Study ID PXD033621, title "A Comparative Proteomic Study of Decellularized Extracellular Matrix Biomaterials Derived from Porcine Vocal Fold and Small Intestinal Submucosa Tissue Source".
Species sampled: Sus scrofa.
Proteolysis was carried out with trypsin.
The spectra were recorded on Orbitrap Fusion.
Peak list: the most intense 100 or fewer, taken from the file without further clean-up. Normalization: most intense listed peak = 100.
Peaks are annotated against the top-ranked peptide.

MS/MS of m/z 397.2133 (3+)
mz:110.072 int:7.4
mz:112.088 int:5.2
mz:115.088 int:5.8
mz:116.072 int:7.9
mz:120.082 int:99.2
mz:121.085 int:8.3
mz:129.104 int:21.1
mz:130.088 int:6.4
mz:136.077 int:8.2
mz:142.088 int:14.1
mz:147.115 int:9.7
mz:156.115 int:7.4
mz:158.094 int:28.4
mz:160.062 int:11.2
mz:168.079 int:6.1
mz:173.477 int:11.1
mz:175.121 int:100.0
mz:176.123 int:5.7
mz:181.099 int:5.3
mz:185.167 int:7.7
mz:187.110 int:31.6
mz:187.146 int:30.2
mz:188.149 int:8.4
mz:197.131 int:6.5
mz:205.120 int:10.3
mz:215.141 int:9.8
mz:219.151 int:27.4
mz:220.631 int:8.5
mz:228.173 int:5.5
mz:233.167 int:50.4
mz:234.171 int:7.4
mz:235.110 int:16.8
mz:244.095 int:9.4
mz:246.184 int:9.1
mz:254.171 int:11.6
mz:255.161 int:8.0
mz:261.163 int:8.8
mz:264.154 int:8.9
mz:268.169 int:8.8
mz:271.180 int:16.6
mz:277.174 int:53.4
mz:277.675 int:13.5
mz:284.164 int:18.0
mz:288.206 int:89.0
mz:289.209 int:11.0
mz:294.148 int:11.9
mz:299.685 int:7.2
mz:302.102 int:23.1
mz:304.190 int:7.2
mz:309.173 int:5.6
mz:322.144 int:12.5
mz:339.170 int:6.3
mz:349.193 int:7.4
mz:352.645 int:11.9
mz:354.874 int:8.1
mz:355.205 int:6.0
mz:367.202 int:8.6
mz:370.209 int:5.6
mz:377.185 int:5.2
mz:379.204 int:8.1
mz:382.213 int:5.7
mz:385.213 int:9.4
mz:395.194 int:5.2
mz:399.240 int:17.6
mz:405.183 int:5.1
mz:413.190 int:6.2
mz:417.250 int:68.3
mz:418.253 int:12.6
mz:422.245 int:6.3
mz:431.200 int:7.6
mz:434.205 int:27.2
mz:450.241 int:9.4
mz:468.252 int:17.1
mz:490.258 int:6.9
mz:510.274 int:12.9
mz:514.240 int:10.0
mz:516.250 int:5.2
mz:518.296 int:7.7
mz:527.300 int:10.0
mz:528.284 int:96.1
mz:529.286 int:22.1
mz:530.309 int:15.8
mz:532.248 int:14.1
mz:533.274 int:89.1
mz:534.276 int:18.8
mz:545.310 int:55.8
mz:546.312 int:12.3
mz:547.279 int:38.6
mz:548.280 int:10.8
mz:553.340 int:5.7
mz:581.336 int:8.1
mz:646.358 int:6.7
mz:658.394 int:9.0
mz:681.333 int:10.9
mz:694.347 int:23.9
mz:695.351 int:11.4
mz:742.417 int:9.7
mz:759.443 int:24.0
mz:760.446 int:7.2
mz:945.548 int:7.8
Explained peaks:
175.12 y1 +R
288.21 y2 +L
417.25 y3 +E
545.31 y4 +Q
658.39 y5 +L
759.44 y6 +T
945.55 y7 +K[Carboxymethyl]
431.20 b3 +M[Oxidation]PK[Carboxymethyl]
532.25 b4 +T
158.09 y1-NH3
271.18 y2-NH3
399.24 y3-H2O
527.30 y4-H2O
528.28 y4-NH3
264.15 y4-H2O++
742.42 y6-NH3
181.10 b2-CH4SO
367.20 b3-CH4SO
413.19 b3-H2O
468.25 b4-CH4SO
514.24 b4-H2O
581.34 b5-CH4SO
385.21 PK[Carboxymethyl]T internal
112.09 immonium R-NH3
176.12 y1 isotope
289.21 y2 isotope
418.25 y3 isotope
529.29 y4-NH3 isotope
546.31 y4 isotope
760.45 y6 isotope
Top candidate: M[Oxidation]PK[Carboxymethyl]TLQELR
Reliability: 0.50
Next best: MP[Oxidation]K[Carboxymethyl]TLQELR (confidence 0.25)
Positional isomers that this scan does not fully resolve.
Observed mass: 1188.618 Da